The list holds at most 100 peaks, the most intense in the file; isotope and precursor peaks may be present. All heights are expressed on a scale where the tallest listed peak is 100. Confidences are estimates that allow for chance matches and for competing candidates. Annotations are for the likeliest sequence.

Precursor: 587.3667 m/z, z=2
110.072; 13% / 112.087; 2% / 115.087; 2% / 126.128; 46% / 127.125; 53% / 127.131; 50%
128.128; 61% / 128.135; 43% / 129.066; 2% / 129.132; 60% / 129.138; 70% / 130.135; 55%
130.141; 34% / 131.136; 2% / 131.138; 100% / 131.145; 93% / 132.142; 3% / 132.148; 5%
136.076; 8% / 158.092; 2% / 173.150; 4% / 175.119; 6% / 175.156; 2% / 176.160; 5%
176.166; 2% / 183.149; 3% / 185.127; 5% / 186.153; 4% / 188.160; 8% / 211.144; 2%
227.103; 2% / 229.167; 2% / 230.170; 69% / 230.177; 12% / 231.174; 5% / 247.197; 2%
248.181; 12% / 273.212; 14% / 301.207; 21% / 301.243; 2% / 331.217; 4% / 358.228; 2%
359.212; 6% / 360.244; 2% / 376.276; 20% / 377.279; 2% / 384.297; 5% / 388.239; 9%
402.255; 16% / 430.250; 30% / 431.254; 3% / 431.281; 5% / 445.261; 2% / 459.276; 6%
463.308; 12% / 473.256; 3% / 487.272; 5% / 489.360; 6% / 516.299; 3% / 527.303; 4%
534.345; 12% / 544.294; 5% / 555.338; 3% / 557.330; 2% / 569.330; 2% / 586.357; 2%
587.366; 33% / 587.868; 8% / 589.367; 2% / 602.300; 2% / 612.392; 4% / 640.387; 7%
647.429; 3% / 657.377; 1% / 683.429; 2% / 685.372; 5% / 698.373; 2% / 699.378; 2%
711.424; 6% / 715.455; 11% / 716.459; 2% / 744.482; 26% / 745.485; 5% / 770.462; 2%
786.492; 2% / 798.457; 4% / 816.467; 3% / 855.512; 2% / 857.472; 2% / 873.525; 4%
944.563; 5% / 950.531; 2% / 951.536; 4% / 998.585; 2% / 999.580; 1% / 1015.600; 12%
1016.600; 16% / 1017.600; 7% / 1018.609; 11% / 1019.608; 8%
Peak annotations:
mz,ion
126.128,reporter ion
127.125,reporter ion
127.131,reporter ion
128.128,reporter ion
128.135,reporter ion
129.132,reporter ion
129.138,reporter ion
130.135,reporter ion
130.141,reporter ion
131.136,reporter ion
131.138,reporter ion
131.145,reporter ion
132.142,reporter ion 13C
132.148,reporter ion 13C
230.170,tag ion
231.174,tag ion 13C
273.212,a1
301.207,b1
376.276,y1
377.279,y1 13C
402.255,a2
430.250,b2
431.254,b2 13C
463.308,y2
527.303,b3
534.345,y3
587.366,precursor 2+
587.868,precursor 2+ 13C
612.392,a4
640.387,b4
647.429,y4
683.429,a5
711.424,b5
744.482,y5
745.485,y5 13C
770.462,a6
798.457,b6
855.512,y6-H2O
873.525,y6
Rank 1: (+229.16)-AEPLASK(+229.16)
Match confidence: 99%
Could also be: none in contention
PTMs: a TMT 6/10/11-plex tag on the N-terminus and a TMT 6/10/11-plex tag on K7
Molecular formula: C47[13C]8H94N10[15N]2O15
Monoisotopic mass: 1172.7171 Da
Matched intensity: 78%
Measured neutral mass: 1172.719 Da
Order taken from the database: none

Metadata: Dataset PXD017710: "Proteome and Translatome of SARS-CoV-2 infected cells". Sample organism: Homo sapiens. Conditions of this sample: run type: fraction series; material: cells; fraction: 4. Protease for the digest: trypsin. The spectra come from Q Exactive HF, and fragmentation was by HCD.